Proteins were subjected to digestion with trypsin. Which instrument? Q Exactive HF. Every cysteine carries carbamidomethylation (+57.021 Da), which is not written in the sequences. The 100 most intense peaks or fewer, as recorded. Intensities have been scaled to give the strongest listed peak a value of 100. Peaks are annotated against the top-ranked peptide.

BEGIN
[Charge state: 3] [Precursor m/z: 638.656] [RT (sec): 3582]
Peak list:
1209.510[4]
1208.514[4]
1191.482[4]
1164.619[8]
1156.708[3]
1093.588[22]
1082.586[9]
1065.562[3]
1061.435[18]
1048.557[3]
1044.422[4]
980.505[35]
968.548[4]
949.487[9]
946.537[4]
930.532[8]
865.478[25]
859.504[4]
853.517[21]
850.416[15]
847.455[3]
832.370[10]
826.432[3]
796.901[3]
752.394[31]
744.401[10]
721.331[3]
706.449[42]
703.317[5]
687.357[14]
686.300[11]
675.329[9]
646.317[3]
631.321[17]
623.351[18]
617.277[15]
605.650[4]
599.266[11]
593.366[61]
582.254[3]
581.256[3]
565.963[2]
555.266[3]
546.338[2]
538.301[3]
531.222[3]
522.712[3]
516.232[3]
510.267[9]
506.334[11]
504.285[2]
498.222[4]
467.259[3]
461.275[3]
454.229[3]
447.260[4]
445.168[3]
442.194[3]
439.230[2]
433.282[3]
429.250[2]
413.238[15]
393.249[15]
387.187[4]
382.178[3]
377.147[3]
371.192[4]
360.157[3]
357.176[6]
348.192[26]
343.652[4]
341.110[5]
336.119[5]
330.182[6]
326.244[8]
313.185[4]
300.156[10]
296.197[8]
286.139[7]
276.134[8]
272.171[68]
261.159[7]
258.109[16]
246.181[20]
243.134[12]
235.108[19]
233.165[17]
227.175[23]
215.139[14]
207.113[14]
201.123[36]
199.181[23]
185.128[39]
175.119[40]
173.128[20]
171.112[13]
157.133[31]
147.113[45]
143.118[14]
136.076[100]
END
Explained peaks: 147.11: y1, 246.18: y2, 393.25: y3, 506.33: y4, 593.37: y5, 706.45: y6, 853.52: y7, 968.55: y8, 1082.59: y9, 387.19: b3, 516.23: b4, 617.28: b5, 832.37: b7, 1061.44: b9, 531.22: b9^2, 1208.51: b10, 1065.56: y9-NH3, 498.22: b4-H2O, 599.27: b5-H2O, 686.30: b6-H2O, 343.65: b6-H2O^2, 522.71: b9-NH3^2, 1191.48: b10-NH3, 330.18: FIS-H2O internal, 348.19: FIS internal, 377.15: NDF internal, 445.17: SQND internal, 447.26: SLFV internal, 461.28: FISL internal, 1209.51: b10+i
Assignment: KEEETSQNDFISLFVK - 0.99
PTMs: none
Formula: C85H132N20O30
Theoretical neutral mass: 1912.9418 Da
Neutral mass: 1912.946 Da